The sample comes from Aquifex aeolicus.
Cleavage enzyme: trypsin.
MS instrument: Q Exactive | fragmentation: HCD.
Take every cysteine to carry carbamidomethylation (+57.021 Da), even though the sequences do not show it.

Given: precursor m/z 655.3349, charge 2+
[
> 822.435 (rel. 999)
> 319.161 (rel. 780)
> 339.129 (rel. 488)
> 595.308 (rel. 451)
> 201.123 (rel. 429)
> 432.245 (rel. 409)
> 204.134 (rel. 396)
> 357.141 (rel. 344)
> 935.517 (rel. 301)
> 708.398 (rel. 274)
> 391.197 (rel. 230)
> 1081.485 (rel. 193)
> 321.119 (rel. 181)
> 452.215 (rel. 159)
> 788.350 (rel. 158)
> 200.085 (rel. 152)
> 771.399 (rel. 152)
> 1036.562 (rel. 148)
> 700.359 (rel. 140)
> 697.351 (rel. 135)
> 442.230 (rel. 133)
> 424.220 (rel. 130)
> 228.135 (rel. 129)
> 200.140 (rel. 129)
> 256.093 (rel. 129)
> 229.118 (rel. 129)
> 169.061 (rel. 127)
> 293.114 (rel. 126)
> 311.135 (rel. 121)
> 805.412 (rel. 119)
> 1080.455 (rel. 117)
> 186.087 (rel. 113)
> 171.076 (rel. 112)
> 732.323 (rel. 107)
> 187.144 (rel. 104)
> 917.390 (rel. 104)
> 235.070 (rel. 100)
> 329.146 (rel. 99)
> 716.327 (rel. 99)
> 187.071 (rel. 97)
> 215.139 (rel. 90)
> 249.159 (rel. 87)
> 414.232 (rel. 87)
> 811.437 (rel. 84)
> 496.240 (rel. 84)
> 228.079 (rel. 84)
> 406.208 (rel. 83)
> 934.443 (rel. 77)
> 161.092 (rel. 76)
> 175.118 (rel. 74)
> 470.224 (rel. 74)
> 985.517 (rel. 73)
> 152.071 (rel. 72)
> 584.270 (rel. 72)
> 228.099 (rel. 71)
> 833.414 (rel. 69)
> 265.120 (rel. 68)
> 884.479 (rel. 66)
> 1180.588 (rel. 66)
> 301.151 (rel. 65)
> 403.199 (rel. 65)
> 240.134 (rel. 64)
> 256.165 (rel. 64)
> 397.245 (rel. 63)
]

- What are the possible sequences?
  EGSTINLYIN(+0.98)GK - almost certain, 99%

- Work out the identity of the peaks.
  b2-H2O at 169.061, b2 at 187.071, internal-TI-CO at 187.144, internal-IN-CO at 200.140, internal-IN(+0.98)-CO at 201.123, y2 at 204.134, internal-TI at 215.139, internal-IN at 228.135, internal-IN(+0.98) at 229.118, b3-H2O at 256.093, y3-H2O at 301.151, y3 at 319.161, b4-H2O at 357.141, internal-NLY at 391.197, y4-H2O at 414.232, y4 at 432.245, b5-H2O at 470.224, b6-H2O at 584.270, y5 at 595.308, b7-H2O at 697.351, y6 at 708.398, y7-NH3 at 805.412, y7 at 822.435, y8 at 935.517, y9 at 1036.562

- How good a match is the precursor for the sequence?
  Against the calculated m/z of 655.3353, the error is -0.7 ppm.

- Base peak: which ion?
  You are looking at y7 at m/z 822.435, which corresponds to the last 7 residues (NLYINGK), charge 1+.

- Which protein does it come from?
  Cyclic di-GMP-binding protein (aq_1400, O67400), residues 348 to 359.